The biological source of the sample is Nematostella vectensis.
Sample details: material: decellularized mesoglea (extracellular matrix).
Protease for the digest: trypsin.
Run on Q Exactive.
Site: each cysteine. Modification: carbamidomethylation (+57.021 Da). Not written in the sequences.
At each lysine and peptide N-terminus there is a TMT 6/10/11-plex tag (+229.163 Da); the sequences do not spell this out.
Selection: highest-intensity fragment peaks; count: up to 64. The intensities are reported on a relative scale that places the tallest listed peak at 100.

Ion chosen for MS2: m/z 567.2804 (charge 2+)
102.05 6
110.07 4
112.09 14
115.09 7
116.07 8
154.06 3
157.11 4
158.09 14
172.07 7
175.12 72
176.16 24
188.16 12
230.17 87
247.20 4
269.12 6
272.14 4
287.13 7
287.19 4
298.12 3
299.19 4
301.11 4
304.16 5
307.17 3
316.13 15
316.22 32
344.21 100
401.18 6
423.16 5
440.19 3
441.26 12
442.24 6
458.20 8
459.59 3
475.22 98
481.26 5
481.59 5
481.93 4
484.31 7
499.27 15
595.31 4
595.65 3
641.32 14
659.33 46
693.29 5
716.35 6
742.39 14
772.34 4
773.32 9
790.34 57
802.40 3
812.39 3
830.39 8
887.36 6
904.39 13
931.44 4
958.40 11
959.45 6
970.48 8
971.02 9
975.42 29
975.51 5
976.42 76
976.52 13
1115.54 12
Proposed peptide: NPW(+31.99)GNER
Match probability: 90%
Theoretical neutral mass: 1132.5464 Da
Precursor mass error: -0.2 ppm
Explained intensity: 66%
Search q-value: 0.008
Protein match: Uncharacterized protein (NEMVEDRAFT_v1g243450, A7S7W7)
Protein positions: 262-268
Organism: Nematostella vectensis
Order taken from the database: none
Annotated peaks:
102.05 6 immonium E
110.07 4 n/a
112.09 14 immonium R-NH3
115.09 7 n/a
116.07 8 n/a
154.06 3 n/a
157.11 4 y1-H2O
158.09 14 y1-NH3
172.07 7 internal-GN
175.12 72 y1
176.16 24 n/a
188.16 12 n/a
230.17 87 intact tag
247.20 4 n/a
269.12 6 n/a
272.14 4 n/a
287.13 7 y2-NH3
287.19 4 n/a
298.12 3 n/a
299.19 4 n/a
301.11 4 internal-GNE
304.16 5 y2
307.17 3 n/a
316.13 15 internal-PW(+31.99)
316.22 32 a1
344.21 100 b1
401.18 6 y3-NH3
423.16 5 n/a
440.19 3 n/a
441.26 12 b2
442.24 6 n/a
458.20 8 y4-NH3
459.59 3 n/a
475.22 98 y4
481.26 5 n/a
481.59 5 n/a
481.93 4 n/a
484.31 7 n/a
499.27 15 n/a
595.31 4 n/a
595.65 3 n/a
641.32 14 b3-H2O
659.33 46 b3
693.29 5 y5
716.35 6 b4
742.39 14 n/a
772.34 4 y6-H2O
773.32 9 y6-NH3
790.34 57 y6
802.40 3 a5
812.39 3 b5-H2O
830.39 8 b5
887.36 6 n/a
904.39 13 n/a
931.44 4 a6
958.40 11 n/a
959.45 6 b6
970.48 8 n/a
971.02 9 n/a
975.42 29 n/a
975.51 5 n/a
976.42 76 n/a
976.52 13 n/a
1115.54 12 n/a